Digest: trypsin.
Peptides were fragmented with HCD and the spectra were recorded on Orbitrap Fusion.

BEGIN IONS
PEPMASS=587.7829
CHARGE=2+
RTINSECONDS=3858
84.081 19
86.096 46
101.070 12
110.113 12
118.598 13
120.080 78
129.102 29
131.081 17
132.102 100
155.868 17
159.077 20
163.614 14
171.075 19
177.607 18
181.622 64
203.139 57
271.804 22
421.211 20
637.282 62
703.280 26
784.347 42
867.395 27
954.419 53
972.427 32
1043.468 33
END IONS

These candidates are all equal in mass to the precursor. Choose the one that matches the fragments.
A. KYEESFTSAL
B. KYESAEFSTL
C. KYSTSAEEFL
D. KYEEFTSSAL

The answer is A. The b and y ions that match come to 7 for A, 3 for B, 2 for C and 5 for D.

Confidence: 99%
Fragment matches: [(84.08, "Imm-K-NH3"), (86.10, "Imm-L/I"), (120.08, "Imm-F"), (131.08, "internal SA-CO"), (132.10, "y1"), (159.08, "internal SA"), (203.14, "y2"), (421.21, "b3"), (637.28, "b5"), (784.35, "b6"), (867.40, "b7-H2O"), (954.42, "b8-H2O"), (972.43, "b8"), (1043.47, "b9")]